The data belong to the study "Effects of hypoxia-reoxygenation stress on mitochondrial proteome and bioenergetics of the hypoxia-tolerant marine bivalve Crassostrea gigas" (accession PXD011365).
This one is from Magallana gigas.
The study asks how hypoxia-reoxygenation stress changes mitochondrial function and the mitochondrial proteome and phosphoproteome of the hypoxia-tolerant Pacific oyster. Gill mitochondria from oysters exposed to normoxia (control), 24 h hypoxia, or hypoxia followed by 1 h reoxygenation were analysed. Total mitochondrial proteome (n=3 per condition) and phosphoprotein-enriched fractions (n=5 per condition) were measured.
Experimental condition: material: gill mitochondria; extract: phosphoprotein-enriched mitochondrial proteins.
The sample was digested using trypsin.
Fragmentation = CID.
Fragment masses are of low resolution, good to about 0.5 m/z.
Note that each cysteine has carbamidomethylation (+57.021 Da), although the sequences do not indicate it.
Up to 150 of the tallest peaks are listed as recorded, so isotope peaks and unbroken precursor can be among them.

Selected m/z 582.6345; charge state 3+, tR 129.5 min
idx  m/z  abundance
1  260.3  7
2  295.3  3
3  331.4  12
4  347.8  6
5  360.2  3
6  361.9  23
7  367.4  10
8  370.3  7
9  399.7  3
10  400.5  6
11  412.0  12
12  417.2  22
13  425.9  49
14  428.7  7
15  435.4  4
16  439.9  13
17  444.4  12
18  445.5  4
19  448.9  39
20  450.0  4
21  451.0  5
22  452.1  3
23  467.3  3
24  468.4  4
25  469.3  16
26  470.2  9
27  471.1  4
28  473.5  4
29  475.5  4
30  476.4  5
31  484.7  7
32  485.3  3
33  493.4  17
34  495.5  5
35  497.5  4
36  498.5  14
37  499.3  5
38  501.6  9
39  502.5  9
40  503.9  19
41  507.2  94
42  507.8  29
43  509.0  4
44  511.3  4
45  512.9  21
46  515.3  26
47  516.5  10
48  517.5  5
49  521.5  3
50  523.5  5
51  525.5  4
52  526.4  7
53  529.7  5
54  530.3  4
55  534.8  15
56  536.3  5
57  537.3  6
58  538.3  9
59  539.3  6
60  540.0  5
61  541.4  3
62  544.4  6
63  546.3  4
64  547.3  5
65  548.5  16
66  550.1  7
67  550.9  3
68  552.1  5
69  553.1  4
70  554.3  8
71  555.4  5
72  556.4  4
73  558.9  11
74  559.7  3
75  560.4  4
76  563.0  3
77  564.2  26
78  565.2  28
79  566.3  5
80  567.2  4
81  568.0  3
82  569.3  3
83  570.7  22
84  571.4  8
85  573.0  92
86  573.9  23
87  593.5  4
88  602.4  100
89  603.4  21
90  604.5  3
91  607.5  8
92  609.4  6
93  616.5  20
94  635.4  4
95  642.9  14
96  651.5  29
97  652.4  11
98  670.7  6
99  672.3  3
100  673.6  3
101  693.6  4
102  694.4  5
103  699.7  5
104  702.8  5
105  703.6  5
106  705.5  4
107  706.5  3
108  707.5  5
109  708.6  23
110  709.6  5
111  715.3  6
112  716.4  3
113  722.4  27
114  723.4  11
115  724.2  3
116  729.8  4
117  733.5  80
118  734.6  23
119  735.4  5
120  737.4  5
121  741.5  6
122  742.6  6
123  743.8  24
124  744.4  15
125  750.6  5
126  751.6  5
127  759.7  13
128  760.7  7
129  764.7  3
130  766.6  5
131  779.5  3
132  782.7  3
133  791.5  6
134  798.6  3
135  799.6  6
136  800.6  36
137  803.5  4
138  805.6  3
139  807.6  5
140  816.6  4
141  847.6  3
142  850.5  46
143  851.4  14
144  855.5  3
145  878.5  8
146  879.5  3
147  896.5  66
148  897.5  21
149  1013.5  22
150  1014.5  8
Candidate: DDHVALAQYMSALALK, 99%
Mods: none | Formula: C77H124N20O24S | Mass error: -0.1 ppm | Explained intensity: 55% | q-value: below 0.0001 | From protein: Cytochrome P450 20A1 (A0A8W8ME99) | Protein positions: 161-176 | Species: Magallana gigas | Residues the ladder does not order: D1-V4
Fragment annotation:
- y2, 260.3
- y3, 331.4
- b7^2, 361.9
- y7^2, 367.4
- b8^2, 425.9
- y4, 444.4
- y4 isotope, 445.5
- y8^2, 448.9
- b4, 467.3
- b9^2, 507.2
- y9^2, 512.9
- y5, 515.3
- y5 isotope, 516.5
- b5, 538.3
- y10^2, 548.5
- b10^2, 573.0
- y6, 602.4
- y6 isotope, 603.4
- b11^2, 616.5
- b12-H2O^2, 642.9
- b13^2, 708.6
- b7, 722.4
- b7 isotope, 723.4
- y7, 733.5
- y7 isotope, 734.6
- b14^2, 743.8
- b15^2, 800.6
- b8, 850.5
- b8 isotope, 851.4
- y8, 896.5
- y8 isotope, 897.5
- b9, 1013.5
- b9 isotope, 1014.5